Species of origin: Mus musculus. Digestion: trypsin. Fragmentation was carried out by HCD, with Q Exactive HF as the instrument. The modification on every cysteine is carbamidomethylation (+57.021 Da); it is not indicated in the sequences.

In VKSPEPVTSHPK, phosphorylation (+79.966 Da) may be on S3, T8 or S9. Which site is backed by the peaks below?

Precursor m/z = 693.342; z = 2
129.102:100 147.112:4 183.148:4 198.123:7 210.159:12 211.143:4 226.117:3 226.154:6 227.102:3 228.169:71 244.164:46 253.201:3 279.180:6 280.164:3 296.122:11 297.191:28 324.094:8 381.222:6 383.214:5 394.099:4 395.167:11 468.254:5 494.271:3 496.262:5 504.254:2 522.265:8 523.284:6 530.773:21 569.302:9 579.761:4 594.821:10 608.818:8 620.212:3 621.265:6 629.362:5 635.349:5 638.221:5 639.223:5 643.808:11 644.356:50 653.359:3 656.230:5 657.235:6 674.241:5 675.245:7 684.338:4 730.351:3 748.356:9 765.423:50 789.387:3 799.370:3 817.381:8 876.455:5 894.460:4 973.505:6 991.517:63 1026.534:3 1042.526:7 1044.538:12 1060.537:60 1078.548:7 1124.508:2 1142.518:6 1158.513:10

Fits S3, not T8: b3 at 395.167, y7 at 765.423 and y9 at 991.517. Compatible with b3 at 395.167, y7 at 765.423 and y9 at 991.517: S3. Not compatible: S9. S3 carries the modification: VKS[Phospho]PEPVTSHPK.

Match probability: 0.99
Labelled peaks: 129.102 y1-H2O | 147.112 y1 | 210.159 b2-H2O | 211.143 b2-NH3 | 226.154 y2-H2O | 227.102 int PE | 228.169 b2 | 244.164 y2 | 297.191 b3-H3PO4 | 381.222 y3 | 383.214 y7²⁺ | 394.099 int S[Phospho]PE | 395.167 b3 | 468.254 y4 | 496.262 y9²⁺ | 522.265 int PVTSH | 523.284 b5-H3PO4 | 530.773 y10-H3PO4²⁺ | 569.302 y5 | 579.761 y10²⁺ | 594.821 y11-H3PO4²⁺ | 621.265 b5 | 643.808 y11²⁺ | 644.356 precursor-H3PO4²⁺ | 684.338 precursor-H2O²⁺ | 765.423 y7 | 789.387 a7 | 799.370 b7-H2O | 817.381 b7 | 876.455 y8-H2O | 894.460 y8 | 973.505 y9-H2O | 991.517 y9 | 1044.538 b10-H3PO4 | 1060.537 y10-H3PO4 | 1124.508 b10-H2O | 1142.518 b10 | 1158.513 y10